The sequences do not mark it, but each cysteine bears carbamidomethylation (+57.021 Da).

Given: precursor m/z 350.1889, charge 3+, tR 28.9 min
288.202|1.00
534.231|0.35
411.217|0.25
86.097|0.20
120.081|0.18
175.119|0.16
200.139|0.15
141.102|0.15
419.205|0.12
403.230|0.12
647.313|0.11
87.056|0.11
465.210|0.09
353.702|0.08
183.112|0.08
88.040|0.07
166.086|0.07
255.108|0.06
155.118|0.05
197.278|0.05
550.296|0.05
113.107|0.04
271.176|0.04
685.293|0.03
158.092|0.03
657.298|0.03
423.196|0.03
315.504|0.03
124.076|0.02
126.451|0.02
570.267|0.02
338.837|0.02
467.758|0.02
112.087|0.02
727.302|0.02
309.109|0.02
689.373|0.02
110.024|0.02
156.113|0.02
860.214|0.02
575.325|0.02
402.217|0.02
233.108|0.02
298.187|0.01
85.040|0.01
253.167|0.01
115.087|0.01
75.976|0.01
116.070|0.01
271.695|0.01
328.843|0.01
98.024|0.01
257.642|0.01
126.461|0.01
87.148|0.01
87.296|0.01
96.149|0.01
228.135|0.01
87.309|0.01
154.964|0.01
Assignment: NLDRFDLR
Confidence: very strong, 99%
Calculated mass: 1047.5461 Da
Cleavages seen: 7 of 7
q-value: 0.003
Protein: Catalase-peroxidase (katG, A0A8S8ZXI8)
Protein positions: 698-705
Observed mass: 1047.545 Da
Marked peaks:
86.097  L/I immonium
87.056  a1
88.040  D immonium
112.087  R-NH3 immonium
120.081  F immonium
158.092  y1-NH3
175.119  y1
200.139  a2
228.135  b2
271.176  y2-NH3
288.202  y2
353.702  y5^2
403.230  y3
411.217  y6^2
419.205  int DRF
467.758  y7^2
534.231  int DRFD
550.296  y4
689.373  y5-NH3

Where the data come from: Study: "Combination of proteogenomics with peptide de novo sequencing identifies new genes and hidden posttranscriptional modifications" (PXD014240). Source species: Sordaria macrospora. Proteolysis: trypsin.